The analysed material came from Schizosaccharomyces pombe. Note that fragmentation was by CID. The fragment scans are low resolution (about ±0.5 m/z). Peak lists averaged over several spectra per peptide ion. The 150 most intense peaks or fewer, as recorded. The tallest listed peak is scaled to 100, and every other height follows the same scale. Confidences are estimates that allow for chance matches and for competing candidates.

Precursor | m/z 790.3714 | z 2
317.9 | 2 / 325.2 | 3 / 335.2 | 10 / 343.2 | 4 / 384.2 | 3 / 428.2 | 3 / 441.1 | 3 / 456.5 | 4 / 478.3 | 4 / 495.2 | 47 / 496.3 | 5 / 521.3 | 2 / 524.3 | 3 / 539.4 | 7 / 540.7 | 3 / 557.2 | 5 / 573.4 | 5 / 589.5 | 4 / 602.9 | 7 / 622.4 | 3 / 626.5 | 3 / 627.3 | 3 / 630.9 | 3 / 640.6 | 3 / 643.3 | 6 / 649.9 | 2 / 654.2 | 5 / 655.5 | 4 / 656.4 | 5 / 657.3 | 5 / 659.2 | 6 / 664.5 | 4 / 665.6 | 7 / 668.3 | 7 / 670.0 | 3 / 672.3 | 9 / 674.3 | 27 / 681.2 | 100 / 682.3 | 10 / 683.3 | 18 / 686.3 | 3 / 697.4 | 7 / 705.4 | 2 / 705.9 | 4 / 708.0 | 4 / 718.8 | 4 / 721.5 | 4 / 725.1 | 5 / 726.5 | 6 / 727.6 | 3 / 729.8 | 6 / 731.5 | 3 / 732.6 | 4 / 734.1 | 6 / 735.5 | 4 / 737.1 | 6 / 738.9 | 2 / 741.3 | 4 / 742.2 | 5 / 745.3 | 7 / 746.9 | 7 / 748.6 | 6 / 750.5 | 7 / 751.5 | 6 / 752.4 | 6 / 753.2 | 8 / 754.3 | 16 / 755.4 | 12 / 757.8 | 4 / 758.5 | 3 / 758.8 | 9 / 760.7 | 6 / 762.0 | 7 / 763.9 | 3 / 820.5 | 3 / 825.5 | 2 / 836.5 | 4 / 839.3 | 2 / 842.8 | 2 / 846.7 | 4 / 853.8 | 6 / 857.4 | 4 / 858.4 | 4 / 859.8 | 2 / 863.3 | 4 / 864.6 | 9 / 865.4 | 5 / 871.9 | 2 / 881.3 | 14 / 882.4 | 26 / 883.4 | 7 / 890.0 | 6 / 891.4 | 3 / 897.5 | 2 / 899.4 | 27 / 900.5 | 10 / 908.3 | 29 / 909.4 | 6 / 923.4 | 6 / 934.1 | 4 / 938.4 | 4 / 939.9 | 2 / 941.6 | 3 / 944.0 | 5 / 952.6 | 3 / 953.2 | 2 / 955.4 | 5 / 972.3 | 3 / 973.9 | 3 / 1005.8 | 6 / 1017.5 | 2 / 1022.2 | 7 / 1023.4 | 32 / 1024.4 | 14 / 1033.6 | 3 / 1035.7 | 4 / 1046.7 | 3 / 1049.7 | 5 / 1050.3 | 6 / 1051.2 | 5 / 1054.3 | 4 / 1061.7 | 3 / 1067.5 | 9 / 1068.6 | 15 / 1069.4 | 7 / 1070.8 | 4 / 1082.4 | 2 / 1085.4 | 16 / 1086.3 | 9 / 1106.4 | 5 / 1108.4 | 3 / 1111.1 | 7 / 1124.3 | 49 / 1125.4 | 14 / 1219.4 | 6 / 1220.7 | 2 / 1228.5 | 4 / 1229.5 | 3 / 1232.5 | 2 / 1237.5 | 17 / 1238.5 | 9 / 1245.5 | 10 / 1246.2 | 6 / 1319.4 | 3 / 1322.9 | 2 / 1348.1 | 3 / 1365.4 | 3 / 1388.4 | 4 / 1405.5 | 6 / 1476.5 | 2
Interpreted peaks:
* 335.2 = y2
* 495.2 = y3
* 681.2 = y4
* 908.3 = y6
* 1023.4 = y7
* 1124.3 = y8
* 1237.5 = y9
* 683.3 = y10²⁺
* 343.2 = b3
* 557.2 = b5
* 672.3 = b6
* 899.4 = b8
* 1085.4 = b9
* 1245.5 = b10
* 1405.5 = b11
* 1106.4 = y8-H2O
* 674.3 = y10-H2O²⁺
* 325.2 = b3-H2O
* 882.4 = b8-NH3
* 1067.5 = b9-H2O
* 1228.5 = b10-NH3
* 428.2 = a4
* 496.3 = y3+i
* 682.3 = y4+i
* 883.4 = b8-NH3+i
* 900.5 = b8+i
* 909.4 = y6+i
* 1024.4 = y7+i
* 1086.3 = b9+i
* 1125.4 = y8+i
* 1229.5 = b10-NH3+i
* 1238.5 = y9+i
ID: LTQLTDNIWC(cam)C(cam)R - 99%
Modified residues: carbamidomethylation on C10 and carbamidomethylation on C11; Intensity explained: 50%; Source protein: Probable proteasome subunit beta type-1 (pre3, O43063)